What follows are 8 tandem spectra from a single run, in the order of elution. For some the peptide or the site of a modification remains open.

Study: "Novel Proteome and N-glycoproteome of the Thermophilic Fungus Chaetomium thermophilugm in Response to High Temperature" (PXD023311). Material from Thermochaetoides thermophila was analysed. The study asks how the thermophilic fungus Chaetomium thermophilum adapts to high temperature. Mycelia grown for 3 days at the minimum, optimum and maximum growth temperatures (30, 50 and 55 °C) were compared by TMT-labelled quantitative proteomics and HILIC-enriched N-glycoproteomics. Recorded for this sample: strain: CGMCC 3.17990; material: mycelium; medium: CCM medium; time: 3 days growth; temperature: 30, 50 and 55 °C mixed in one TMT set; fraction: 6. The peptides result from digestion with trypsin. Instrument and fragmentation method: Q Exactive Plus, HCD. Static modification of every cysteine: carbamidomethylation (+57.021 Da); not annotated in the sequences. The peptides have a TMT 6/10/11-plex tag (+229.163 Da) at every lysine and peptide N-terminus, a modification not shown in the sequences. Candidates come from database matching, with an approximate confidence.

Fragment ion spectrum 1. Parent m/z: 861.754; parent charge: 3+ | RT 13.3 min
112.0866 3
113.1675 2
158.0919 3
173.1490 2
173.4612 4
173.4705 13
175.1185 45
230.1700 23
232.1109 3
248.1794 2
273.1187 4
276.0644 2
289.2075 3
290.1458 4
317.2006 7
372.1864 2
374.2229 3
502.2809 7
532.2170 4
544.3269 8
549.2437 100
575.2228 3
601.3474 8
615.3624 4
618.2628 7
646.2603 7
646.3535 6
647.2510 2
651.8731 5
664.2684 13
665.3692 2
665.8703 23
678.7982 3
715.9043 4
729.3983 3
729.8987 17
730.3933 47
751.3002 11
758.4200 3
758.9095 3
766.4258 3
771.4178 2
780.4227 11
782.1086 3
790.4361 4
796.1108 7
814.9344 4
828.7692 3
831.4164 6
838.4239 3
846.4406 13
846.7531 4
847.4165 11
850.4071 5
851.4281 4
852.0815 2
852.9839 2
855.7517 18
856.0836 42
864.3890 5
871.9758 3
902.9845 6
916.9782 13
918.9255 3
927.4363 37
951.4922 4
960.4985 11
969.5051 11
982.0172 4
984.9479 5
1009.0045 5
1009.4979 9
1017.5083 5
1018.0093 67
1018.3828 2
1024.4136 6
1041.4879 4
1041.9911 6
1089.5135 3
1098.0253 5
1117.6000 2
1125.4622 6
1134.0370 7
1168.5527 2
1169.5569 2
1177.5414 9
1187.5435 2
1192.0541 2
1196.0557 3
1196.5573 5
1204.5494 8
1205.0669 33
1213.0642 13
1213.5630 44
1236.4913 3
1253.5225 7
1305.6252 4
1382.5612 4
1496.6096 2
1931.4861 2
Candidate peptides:
  SGQLDKNEQTCLSN[+0.9840]CVDR	99%
Bonds covered: 17 of 17; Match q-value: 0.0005; Residues whose order the peaks leave open: none
Assigned peaks: R-NH3 immonium at 112.09, y1-NH3 at 158.09, y1 at 175.12, intact tag at 230.17, y2-NH3 at 273.12, int(N[+0.9840]C) at 276.06, a1 at 289.21, y2 at 290.15, b1 at 317.20, y3-NH3 at 372.19, b2 at 374.22, b3 at 502.28, y4-NH3 at 532.22, b6 2+ at 544.33, y4 at 549.24, b7 2+ at 601.35, b4 at 615.36, y10-H2O 2+ at 618.26, y5-H2O at 646.26, y5-NH3 at 647.25, y5 at 664.27, b8 2+ at 665.87, b9 2+ at 729.90, b5 at 730.39, y6 at 751.30, b10-H2O 2+ at 771.42, b10 2+ at 780.42, b11-H2O 2+ at 851.43, prec-H2O 3+ at 855.75, prec-NH3 3+ at 856.08, y7 at 864.39, b12 2+ at 916.98, y13-NH3 2+ at 918.93, y13 2+ at 927.44, b13-H2O 2+ at 951.49, b13 2+ at 960.50, y14 2+ at 984.95, b14-H2O 2+ at 1009.00, b14-NH3 2+ at 1009.50, b14 2+ at 1018.01, y8 at 1024.41, y15 2+ at 1041.49, y15 2+ isotope at 1041.99, b15-NH3 2+ at 1089.51, b15 2+ at 1098.03, y9 at 1125.46, y17 2+ at 1134.04, b17-H2O 2+ at 1196.06, b17-NH3 2+ at 1196.56, b17 2+ at 1205.07, y10-NH3 at 1236.49, y10 at 1253.52, y11 at 1382.56, y12 at 1496.61

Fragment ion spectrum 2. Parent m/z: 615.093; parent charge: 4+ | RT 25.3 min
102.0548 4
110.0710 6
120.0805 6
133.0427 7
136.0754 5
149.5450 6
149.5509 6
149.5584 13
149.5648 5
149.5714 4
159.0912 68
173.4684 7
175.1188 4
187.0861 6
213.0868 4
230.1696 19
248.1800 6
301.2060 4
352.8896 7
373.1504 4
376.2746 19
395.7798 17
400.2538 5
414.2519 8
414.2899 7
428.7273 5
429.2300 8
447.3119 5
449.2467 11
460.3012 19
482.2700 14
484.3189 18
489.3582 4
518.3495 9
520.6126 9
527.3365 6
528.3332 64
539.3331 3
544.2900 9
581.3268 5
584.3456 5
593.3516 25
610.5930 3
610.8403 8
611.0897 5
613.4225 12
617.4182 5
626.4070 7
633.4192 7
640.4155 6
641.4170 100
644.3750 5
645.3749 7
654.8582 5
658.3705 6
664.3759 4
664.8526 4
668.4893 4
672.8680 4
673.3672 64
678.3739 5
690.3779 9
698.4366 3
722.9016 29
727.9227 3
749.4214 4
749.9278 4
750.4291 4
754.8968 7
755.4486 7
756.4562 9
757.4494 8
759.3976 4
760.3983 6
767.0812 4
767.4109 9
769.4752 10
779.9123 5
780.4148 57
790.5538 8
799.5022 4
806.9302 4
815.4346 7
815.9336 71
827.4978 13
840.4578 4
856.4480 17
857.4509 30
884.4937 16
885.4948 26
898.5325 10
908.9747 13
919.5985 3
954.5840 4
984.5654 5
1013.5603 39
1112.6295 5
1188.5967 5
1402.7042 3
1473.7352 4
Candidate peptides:
  ALNLWADVCEHEGKK	99%
Bonds covered: 13 of 14; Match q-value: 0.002; Residues whose order the peaks leave open: G13-K14
Assigned peaks: E immonium at 102.05, H immonium at 110.07, C(cam) immonium at 133.04, W immonium at 159.09, intact tag at 230.17, b1 at 301.21, y5 3+ at 352.89, int(WAD) at 373.15, y1 at 376.27, y3 2+ at 395.78, b2 at 414.29, y7 3+ at 449.25, y4 2+ at 460.30, y8 3+ at 482.27, y9 3+ at 520.61, b3 at 528.33, y10 3+ at 544.29, y6-H2O 2+ at 584.35, y6 2+ at 593.35, prec-H2O 4+ at 610.59, prec-NH3 4+ at 610.84, prec-NH3 4+ isotope at 611.09, a4 at 613.42, b4 at 641.42, y7-NH3 2+ at 664.85, y7 2+ at 673.37, y8 2+ at 722.90, y9 2+ at 780.41, y3 at 790.55, a5 at 799.50, y10-H2O 2+ at 806.93, y10 2+ at 815.93, b5 at 827.50, b6 at 898.53, y11 2+ at 908.97, y4 at 919.60, b7 at 1013.56, b8 at 1112.63

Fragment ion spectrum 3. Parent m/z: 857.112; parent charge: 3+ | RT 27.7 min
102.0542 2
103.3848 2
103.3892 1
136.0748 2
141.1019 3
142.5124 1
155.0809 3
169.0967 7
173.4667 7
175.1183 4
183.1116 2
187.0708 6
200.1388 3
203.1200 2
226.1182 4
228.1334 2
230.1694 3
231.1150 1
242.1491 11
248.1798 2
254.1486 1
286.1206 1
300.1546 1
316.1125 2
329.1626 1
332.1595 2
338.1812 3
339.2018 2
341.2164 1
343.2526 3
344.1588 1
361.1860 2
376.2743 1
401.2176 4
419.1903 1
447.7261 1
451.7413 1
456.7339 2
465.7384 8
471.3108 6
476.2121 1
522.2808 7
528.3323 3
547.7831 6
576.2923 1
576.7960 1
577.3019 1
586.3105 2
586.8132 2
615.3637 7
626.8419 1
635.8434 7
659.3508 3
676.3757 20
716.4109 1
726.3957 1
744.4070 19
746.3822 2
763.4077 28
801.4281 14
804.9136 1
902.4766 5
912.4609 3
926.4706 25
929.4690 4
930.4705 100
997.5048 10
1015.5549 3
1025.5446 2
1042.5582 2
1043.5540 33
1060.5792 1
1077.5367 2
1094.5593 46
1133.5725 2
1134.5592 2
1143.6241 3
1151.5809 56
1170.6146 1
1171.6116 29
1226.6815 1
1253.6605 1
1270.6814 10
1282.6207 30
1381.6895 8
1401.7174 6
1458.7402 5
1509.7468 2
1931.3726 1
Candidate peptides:
  IQGSEGEIQVM[+15.9949]GPAYSPLQYR with an M+1 precursor	90%
Bonds covered: 18 of 20; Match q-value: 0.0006; Residues whose order the peaks leave open: P17-Q19
Assigned peaks: E immonium at 102.05, Y immonium at 136.07, int(PA-CO) at 141.10, int(GP) at 155.08, int(PA) at 169.10, y1 at 175.12, int(EG) at 187.07, int(QV-CO) at 200.14, int(GPA) at 226.12, int(QV) at 228.13, intact tag at 230.17, int(IQ) at 242.15, int(GEI) at 300.15, int(EGE) at 316.11, int(PAY) at 332.16, y2 at 338.18, int(PLQ) at 339.20, int(IQV) at 341.22, b1 at 343.25, int(PAYS) at 419.19, b2 at 471.31, b3 at 528.33, y9 2+ at 547.78, y10 2+ at 576.29, y10 2+ isotope at 576.80, y10 2+ 2nd isotope at 577.30, b4 at 615.36, y5-NH3 at 659.35, y5 at 676.38, a5 at 716.41, b5-H2O at 726.40, b5 at 744.41, y6-NH3 at 746.38, y6 at 763.41, b6 at 801.43, a7 at 902.48, b7-H2O at 912.46, y7 at 926.47, b7 at 930.47, y8 at 997.50, a8 at 1015.55, b8-H2O at 1025.54, b8 at 1043.55, y9-NH3 at 1077.54, y9 at 1094.56, y10-H2O at 1133.57, y10-NH3 at 1134.56, a9 at 1143.62, y10 at 1151.58, b9 at 1171.61, b10-NH3 at 1253.66, b10 at 1270.68

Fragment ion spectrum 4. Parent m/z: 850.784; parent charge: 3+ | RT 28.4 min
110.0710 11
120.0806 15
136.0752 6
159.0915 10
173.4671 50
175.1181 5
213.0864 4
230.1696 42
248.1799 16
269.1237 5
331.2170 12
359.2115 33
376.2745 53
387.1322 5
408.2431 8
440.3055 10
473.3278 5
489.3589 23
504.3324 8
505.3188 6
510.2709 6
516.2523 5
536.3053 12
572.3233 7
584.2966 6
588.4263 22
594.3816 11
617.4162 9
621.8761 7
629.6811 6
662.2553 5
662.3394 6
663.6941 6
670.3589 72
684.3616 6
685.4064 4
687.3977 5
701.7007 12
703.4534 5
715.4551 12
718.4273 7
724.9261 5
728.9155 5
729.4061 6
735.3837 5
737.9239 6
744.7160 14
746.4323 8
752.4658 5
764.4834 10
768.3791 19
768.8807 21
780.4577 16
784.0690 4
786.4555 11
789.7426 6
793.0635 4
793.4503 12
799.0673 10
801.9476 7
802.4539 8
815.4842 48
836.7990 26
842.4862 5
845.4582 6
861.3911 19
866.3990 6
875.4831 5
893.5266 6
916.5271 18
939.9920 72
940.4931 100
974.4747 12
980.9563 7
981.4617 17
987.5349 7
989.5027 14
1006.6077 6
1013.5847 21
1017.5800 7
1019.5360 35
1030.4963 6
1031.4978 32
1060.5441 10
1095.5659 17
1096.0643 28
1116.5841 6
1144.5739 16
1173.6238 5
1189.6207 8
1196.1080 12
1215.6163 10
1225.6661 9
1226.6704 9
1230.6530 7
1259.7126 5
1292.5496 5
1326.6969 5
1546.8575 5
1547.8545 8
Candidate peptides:
  EPVDPERDGVPDYFDVIK with an M+2 precursor	99%
Bonds covered: 9 of 17; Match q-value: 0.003; Residues whose order the peaks leave open: P2-D4, P5-D8, G9-V10, P11-D12, Y13-F14
Assigned peaks: F immonium at 120.08, Y immonium at 136.08, intact tag at 230.17, a1 at 331.22, b1 at 359.21, y1 at 376.27, y2 at 489.36, b8 2+ at 584.30, y3 at 588.43, b10 2+ at 662.34, b4 at 670.36, y4 at 703.45, b12 2+ at 768.38, b12 2+ isotope at 768.88, y14 2+ at 939.99, y14 2+ isotope at 940.49, b15 2+ at 980.96, b15 2+ isotope at 981.46, y6 at 1013.58, b16 2+ at 1030.50, y17 2+ at 1095.57, y17 2+ isotope at 1096.06, y8 at 1225.67, y8 isotope at 1226.67

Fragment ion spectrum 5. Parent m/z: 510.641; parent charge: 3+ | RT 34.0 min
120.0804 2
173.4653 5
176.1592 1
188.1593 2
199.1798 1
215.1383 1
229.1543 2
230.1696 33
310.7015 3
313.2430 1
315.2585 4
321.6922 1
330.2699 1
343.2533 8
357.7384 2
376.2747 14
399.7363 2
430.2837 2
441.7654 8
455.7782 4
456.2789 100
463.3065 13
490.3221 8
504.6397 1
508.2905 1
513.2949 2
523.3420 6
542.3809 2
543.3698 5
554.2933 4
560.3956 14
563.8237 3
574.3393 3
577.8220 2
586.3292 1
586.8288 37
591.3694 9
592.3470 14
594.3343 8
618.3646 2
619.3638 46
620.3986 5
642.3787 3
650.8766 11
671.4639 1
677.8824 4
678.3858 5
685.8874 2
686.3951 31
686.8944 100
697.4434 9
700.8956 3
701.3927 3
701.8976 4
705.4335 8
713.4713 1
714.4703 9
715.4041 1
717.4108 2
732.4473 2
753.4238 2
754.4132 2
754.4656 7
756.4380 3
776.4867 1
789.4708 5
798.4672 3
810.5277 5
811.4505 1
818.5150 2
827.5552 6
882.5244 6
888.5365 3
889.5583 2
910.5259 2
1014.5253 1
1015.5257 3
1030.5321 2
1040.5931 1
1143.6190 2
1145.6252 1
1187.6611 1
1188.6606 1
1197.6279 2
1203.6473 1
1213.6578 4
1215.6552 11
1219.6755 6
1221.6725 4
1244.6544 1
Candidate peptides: unassigned

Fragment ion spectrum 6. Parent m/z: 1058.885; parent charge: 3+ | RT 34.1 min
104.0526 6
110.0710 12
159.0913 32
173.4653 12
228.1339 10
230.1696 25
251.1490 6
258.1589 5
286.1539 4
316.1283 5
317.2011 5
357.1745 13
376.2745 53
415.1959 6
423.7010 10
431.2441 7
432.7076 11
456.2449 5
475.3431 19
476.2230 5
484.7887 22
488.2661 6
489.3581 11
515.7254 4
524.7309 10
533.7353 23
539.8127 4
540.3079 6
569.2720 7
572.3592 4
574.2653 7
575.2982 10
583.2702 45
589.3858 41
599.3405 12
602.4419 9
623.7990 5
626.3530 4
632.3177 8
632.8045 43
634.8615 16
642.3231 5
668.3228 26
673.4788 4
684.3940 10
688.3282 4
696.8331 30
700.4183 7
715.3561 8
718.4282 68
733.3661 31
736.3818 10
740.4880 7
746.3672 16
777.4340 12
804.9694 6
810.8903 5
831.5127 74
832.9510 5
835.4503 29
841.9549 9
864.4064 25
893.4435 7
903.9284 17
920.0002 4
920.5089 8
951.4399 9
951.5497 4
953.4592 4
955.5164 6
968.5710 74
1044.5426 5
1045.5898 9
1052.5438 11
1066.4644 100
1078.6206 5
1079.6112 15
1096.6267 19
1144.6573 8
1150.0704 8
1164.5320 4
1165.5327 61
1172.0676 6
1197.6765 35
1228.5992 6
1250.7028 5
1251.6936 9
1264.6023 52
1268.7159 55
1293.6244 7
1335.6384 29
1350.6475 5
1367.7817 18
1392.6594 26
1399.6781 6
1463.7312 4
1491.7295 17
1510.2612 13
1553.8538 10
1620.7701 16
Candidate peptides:
  SNGSGTMSDVVAGVEWVATQHLENVK with an M+1 precursor	99%
Bonds covered: 25 of 25; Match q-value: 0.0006; Residues whose order the peaks leave open: none
Assigned peaks: M immonium at 104.05, H immonium at 110.07, W immonium at 159.09, int(VAG) at 228.13, intact tag at 230.17, int(HL) at 251.15, int(WV-CO) at 258.16, int(WV) at 286.15, int(EW) at 316.13, b1 at 317.20, int(LEN) at 357.17, y1 at 376.27, int(VEW) at 415.20, b2 at 431.24, int(LENV) at 456.24, y2 at 475.34, y6 2+ at 484.79, b3 at 488.27, y7-H2O 2+ at 539.81, y7-NH3 2+ at 540.31, y3-NH3 at 572.36, b4 at 575.30, y3 at 589.39, y8 2+ at 599.34, y9-NH3 2+ at 626.35, b5 at 632.32, y9 2+ at 634.86, y10 2+ at 684.39, y4-H2O at 700.42, b6-H2O at 715.36, y4 at 718.43, b6 at 733.37, y11 2+ at 777.43, y5 at 831.51, y12-H2O 2+ at 832.95, y12 2+ at 841.95, b7 at 864.41, y14 2+ at 920.00, y14 2+ isotope at 920.51, b8 at 951.44, y6-NH3 at 951.55, y15 2+ at 955.52, y6 at 968.57, y17-H2O 2+ at 1045.59, prec-H2O 3+ at 1052.54, b9 at 1066.46, y7-H2O at 1078.62, y7-NH3 at 1079.61, y7 at 1096.63, b10 at 1165.53, b21 2+ at 1172.07, y8 at 1197.68, b22 2+ at 1228.60, y9-H2O at 1250.70, y9-NH3 at 1251.69, b11 at 1264.60, y9 at 1268.72, b12 at 1335.64, y10 at 1367.78, b13 at 1392.66, b25 2+ at 1399.68, a14 at 1463.73, b14 at 1491.73, y11 at 1553.85, b15 at 1620.77

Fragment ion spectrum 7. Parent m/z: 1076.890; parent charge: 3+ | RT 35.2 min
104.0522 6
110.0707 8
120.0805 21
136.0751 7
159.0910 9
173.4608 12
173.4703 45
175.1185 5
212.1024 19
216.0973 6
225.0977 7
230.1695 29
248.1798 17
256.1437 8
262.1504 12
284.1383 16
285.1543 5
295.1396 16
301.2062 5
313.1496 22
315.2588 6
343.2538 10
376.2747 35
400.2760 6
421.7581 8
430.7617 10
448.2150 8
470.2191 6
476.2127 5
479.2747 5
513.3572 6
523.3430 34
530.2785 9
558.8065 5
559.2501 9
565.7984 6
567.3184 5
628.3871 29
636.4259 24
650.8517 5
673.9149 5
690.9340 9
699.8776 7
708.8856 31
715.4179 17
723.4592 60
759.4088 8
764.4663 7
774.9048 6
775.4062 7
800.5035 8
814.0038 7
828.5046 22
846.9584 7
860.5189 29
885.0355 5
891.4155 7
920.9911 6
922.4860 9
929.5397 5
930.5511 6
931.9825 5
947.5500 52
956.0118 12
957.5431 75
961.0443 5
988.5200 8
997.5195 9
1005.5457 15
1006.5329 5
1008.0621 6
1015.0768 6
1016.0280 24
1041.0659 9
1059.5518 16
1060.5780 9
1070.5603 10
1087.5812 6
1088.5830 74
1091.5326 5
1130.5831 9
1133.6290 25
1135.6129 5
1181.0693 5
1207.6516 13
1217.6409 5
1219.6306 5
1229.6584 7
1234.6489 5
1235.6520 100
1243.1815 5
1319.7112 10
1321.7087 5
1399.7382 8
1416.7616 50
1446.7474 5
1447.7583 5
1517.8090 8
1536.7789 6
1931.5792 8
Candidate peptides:
  IGLDSIEMFPNTYTPWWSHSIFK with an M+1 precursor	95%
Bonds covered: 20 of 22; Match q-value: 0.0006; Residues whose order the peaks leave open: P10-N11, T12-Y13
Assigned peaks: M immonium at 104.05, H immonium at 110.07, F immonium at 120.08, Y immonium at 136.08, W immonium at 159.09, int(PN) at 212.10, int(NT) at 216.10, int(SH) at 225.10, intact tag at 230.17, int(PW-CO) at 256.14, int(PW) at 284.14, int(PNT-H2O) at 295.14, int(PNT) at 313.15, a1 at 315.26, b1 at 343.25, y1 at 376.27, b2 at 400.28, y5-H2O 2+ at 421.76, y5 2+ at 430.76, int(PWW) at 470.22, int(PNTY) at 476.21, b3 at 513.36, y2 at 523.34, y7-NH3 2+ at 558.81, y7 2+ at 567.32, b4 at 628.39, y3 at 636.43, y9-H2O 2+ at 699.88, y9 2+ at 708.89, b5 at 715.42, y4 at 723.46, y10 2+ at 759.41, a6 at 800.50, b6 at 828.50, y5 at 860.52, y6-H2O at 929.54, y6-H2O isotope at 930.55, y6 at 947.55, b7 at 957.54, b8 at 1088.58, y7 at 1133.63, a9 at 1207.65, b9-H2O at 1217.64, b9 at 1235.65, y8 at 1319.71, y9-NH3 at 1399.74, y9 at 1416.76, b11 at 1446.75, b11 isotope at 1447.76, y10 at 1517.81

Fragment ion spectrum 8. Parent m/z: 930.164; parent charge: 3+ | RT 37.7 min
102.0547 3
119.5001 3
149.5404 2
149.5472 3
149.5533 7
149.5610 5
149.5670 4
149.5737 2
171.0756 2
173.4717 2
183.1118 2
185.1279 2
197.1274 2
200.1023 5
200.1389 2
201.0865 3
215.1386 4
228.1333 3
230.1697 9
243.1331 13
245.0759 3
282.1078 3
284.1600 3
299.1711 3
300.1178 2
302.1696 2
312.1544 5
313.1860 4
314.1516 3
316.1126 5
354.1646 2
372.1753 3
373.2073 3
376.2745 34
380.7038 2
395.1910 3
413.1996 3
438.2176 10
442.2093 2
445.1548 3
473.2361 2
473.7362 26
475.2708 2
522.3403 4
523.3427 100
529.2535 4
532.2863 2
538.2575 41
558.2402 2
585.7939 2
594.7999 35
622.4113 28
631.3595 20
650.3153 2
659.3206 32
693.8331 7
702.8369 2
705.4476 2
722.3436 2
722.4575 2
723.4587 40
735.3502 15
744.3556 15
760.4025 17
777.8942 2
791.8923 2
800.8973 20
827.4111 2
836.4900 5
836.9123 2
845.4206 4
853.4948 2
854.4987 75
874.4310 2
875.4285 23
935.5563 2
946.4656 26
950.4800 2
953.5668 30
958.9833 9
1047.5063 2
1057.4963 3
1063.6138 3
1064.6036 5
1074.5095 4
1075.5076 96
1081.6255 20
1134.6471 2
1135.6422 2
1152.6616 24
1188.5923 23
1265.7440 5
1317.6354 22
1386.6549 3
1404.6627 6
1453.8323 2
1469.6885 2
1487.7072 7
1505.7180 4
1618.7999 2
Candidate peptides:
  SGTGVEDAELESTLAQVM[+15.9949]TVFK with an M+2 precursor	90%
Bonds covered: 16 of 21; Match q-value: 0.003; Residues whose order the peaks leave open: S1-T3, A15-M18
Assigned peaks: E immonium at 102.05, int(LA) at 185.13, int(TL-H2O) at 197.13, int(AQ) at 200.10, int(QV-CO) at 200.14, int(AE) at 201.09, int(TL) at 215.14, int(QV) at 228.13, intact tag at 230.17, int(EL) at 243.13, int(ED) at 245.08, int(STL-H2O) at 284.16, int(AQV) at 299.17, int(STL) at 302.17, int(LAQ) at 313.19, int(EDA) at 316.11, int(ELE-H2O) at 354.16, int(ELE) at 372.18, int(STLA) at 373.21, y1 at 376.27, int(EDAE) at 445.15, b3 at 475.27, y2 at 523.34, b4 at 532.29, y3 at 622.41, b5 at 631.36, y4-H2O at 705.45, y4 at 723.46, b6 at 760.40, b7 at 875.43, b8 at 946.47, a9 at 1047.51, b9-H2O at 1057.50, b9 at 1075.51, b10 at 1188.59, b11 at 1317.64, b12-H2O at 1386.65, b12 at 1404.66, b13-H2O at 1487.71, b13 at 1505.72, b14 at 1618.80